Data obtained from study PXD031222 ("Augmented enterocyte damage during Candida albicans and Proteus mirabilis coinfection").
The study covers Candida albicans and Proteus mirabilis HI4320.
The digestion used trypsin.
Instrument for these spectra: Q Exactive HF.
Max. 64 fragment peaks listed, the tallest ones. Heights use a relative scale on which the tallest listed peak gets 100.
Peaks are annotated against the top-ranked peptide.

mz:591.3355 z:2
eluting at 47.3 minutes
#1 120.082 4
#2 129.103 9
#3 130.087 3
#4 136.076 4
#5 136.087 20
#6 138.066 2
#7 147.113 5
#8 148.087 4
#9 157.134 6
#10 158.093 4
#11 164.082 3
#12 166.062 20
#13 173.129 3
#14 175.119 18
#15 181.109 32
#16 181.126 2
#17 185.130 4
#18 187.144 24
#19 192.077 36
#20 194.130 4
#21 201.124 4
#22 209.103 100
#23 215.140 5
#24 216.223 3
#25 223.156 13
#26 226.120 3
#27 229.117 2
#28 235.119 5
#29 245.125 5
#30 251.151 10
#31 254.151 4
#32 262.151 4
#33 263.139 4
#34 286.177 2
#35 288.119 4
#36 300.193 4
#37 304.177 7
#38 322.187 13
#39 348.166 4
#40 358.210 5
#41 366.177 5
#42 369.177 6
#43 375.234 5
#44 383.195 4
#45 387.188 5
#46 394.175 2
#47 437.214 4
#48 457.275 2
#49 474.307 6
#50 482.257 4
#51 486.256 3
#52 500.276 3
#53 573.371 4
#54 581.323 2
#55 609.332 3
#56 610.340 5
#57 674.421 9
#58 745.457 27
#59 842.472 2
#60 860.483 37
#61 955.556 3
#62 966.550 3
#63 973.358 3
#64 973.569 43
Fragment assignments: 158.093 is y1-NH3; 173.129 is internal-TV-CO; 175.119 is y1; 181.109 is a2; 201.124 is internal-TV; 209.103 is b2; 223.156 is internal-HL-CO; 229.117 is internal-LD; 245.125 is y2-NH3; 251.151 is internal-HL; 262.151 is y2; 288.119 is internal-DAT; 300.193 is internal-TVV; 304.177 is b3-H2O; 322.187 is b3; 358.210 is y3-NH3; 366.177 is internal-HLD; 375.234 is y3; 387.188 is internal-DATV; 437.214 is b4; 457.275 is y4-NH3; 474.307 is y4; 573.371 is y5; 674.421 is y6; 745.457 is y7; 842.472 is y8-H2O; 860.483 is y8; 955.556 is y9-H2O; 973.569 is y9
Candidates, best first:
1. AHLDATVVLSR: 0.99
Modifications: none | Share of listed intensity explained: 64% | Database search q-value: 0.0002 | Source protein: ATP synthase subunit beta (atpD, B4F0E7) | Position in protein: 314-324 | Species: Proteus mirabilis | Measured neutral mass: 1180.656 Da | Order not fixed by the main ion series: A1-H2